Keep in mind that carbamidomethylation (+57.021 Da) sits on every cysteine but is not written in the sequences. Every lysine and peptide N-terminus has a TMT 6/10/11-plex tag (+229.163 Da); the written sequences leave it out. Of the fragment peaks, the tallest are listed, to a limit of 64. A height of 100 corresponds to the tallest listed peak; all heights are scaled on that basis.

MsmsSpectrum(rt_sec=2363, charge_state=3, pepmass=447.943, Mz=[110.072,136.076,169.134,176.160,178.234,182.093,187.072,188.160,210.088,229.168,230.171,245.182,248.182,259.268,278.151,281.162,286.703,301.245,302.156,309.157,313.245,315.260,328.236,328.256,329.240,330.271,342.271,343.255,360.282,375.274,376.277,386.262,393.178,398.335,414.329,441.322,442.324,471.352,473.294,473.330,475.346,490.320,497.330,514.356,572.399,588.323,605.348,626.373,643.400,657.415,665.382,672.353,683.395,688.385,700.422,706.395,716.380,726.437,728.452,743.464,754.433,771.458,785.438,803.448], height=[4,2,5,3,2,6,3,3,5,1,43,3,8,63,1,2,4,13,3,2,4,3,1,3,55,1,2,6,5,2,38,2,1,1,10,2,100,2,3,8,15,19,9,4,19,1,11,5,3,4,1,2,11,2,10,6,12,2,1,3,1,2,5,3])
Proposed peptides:
1. VIPPTDNK [very strong, 99%]
Calculated mass: 1340.8069 Da; Matched intensity: 54%; Bond coverage: 7 of 7; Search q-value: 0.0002; Protein's organism: Bacillus subtilis; Measured neutral mass: 1340.807 Da; Stretches of unproven order: none
Ion assignments:
376.277: y1 +K
490.320: y2 +N
605.348: y3 +D
706.395: y4 +T
803.448: y5 +P
329.240: b1 +V
442.324: b2 +I
473.294: y2-NH3
588.323: y3-NH3
688.385: y4-H2O
785.438: y5-H2O
301.245: a1
414.329: a2
230.171: cleaved tag

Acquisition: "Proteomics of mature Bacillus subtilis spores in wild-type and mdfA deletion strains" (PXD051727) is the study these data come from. Sample organism: Bacillus subtilis PY79. The sample: strain: PY79; material: mature spores; extract: high pH reversed-phase peptide fraction; fraction: 4. The protease used was trypsin. MS instrument: Orbitrap Fusion.